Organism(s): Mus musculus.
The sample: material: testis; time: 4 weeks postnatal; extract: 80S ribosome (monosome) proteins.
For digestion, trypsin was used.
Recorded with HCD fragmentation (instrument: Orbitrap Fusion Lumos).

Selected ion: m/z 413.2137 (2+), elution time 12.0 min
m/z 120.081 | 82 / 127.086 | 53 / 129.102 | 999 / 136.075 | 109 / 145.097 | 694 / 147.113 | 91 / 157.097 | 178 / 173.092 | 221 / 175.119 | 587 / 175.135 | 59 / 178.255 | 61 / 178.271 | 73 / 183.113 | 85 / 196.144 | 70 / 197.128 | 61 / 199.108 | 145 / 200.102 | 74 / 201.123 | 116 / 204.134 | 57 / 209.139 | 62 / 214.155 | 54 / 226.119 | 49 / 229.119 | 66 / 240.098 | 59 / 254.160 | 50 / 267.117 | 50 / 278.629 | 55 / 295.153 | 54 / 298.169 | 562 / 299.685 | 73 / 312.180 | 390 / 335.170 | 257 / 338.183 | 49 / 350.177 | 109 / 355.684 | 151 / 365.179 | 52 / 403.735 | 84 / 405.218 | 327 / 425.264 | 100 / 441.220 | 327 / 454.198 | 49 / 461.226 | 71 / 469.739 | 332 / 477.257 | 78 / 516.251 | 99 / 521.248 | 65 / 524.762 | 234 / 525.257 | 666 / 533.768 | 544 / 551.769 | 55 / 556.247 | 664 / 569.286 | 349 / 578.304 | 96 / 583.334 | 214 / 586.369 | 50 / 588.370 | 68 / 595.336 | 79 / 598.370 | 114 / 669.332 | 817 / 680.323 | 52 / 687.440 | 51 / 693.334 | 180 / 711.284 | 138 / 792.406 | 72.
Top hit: GVLDEHR
Probability correct: 98%
PTMs: none; Mass error: -1.5 ppm; Share of listed intensity explained: 36%; Backbone bonds with an ion: 5 of 6; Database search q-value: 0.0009; From protein: RING finger protein 151 (Rnf151, Q9CQ29); Residues: 125-131; Species: Mus musculus; Observed mass: 824.413 Da
Assigned peaks:
m/z 129.102: a2
m/z 157.097: b2
m/z 175.119: y1
m/z 278.629: y4++
m/z 295.153: y2-NH3
m/z 312.180: y2
m/z 335.170: y5++
m/z 441.220: y3
m/z 556.247: y4
m/z 669.332: y5